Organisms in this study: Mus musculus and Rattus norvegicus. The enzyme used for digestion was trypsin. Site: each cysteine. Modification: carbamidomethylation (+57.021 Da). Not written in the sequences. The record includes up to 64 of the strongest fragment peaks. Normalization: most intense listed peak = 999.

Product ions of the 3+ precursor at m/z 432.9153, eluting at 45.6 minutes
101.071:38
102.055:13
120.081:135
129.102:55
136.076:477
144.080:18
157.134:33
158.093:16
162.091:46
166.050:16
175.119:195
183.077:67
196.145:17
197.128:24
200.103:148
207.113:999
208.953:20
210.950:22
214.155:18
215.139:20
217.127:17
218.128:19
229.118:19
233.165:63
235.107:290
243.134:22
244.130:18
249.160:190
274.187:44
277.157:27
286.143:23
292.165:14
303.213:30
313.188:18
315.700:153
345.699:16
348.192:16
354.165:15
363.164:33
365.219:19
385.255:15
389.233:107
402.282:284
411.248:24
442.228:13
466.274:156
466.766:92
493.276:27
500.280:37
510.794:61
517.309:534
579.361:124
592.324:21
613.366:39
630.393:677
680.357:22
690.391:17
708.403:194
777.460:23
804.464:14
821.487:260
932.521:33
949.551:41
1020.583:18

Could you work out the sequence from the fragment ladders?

The precursor's neutral mass is 1295.724 Da, given m/z 432.9153 and charge 3+.

Take water plus a proton (19.018) as the start and read the y series from the C-terminus:
y1 175.119: +156.101 = R
y2 303.213: +128.094 = K
y3 466.274: +163.061 = Y
y4 579.361: +113.087 = L/I
y5 708.403: +129.042 = E
y6 821.487: +113.084 = L/I
y7 949.551: +128.064 = Q
y8 1020.583: +71.032 = A
Difference between MH+ and the last y ion: 276.15 = maybe L/I + Y; order not shown

b series (read from the N-terminus; start 1.007, a proton):
b2 277.157: +276.150 = maybe L/I + Y; order not shown
b3 348.192: +71.035 = A

Combined: [276.150]AQLELYKR. These steps give only the mass of each gap. L is written for L/I.

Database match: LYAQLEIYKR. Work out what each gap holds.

276.150 Da is LY, whose residues add up to 276.147.
Total: 1295.724 Da calculated, 1295.724 Da from the precursor.

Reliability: near certain
Assignments: 175.12 y1 +R, 303.21 y2 +K, 466.27 y3 +Y, 579.36 y4 +I, 708.40 y5 +E, 821.49 y6 +L, 411.25 y6^2, 949.55 y7 +Q, 1020.58 y8 +A, 510.79 y8^2, 592.32 y9^2 +Y, 277.16 b2 +LY, 348.19 b3 +A, 158.09 y1-17, 690.39 y5-18, 345.70 y5-18^2, 804.46 y6-17, 932.52 y7-17, 466.77 y7-17^2, 249.16 a2, 313.19 int. AQL, 363.16 int. YAQ, 442.23 int. AQLE, 101.07 immonium Q, 102.06 immonium E, 136.08 immonium Y